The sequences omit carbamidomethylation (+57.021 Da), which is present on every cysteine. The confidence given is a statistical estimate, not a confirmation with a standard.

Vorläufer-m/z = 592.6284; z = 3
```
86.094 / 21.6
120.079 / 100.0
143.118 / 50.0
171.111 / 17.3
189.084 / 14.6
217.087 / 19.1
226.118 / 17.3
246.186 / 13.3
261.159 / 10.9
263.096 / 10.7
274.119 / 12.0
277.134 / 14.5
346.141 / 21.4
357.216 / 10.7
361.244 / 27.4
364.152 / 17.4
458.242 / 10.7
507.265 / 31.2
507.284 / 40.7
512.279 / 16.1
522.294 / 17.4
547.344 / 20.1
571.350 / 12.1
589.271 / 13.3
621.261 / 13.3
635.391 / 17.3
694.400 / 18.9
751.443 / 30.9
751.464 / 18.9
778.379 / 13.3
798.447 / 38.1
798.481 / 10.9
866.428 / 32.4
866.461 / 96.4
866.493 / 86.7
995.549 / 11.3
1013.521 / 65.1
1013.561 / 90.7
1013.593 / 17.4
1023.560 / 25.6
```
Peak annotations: 246.19 y2, 522.29 y4, 635.39 y5, 798.45 y6, 1023.56 y8, 512.28 y8++, 217.09 b2, 364.15 b3, 357.22 y3-H2O, 346.14 b3-H2O, 621.26 b5-H2O, 189.08 a2, 778.38 internal PQYIFE, 86.09 immonium L/I, 120.08 immonium F
Shortlist: {"DTFFQNPQYIFEVK": "90%"}
PTMs: none; Formula: C85H118N18O24; Calculated monoisotopic mass: 1774.8566 Da; Error: +3.8 ppm; Explained intensity: 32%; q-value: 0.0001; Source protein: Calpain-5 (CAPN5, O15484); Position in protein: 382-395; Taxon: Homo sapiens; Measured neutral mass: 1774.863 Da; Order taken from the database: D1-T2, F4-N6, P7-Q8, F11-E12, V13-K14

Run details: Source species: Homo sapiens. Digestion protease: trypsin. Run on TripleTOF 5600.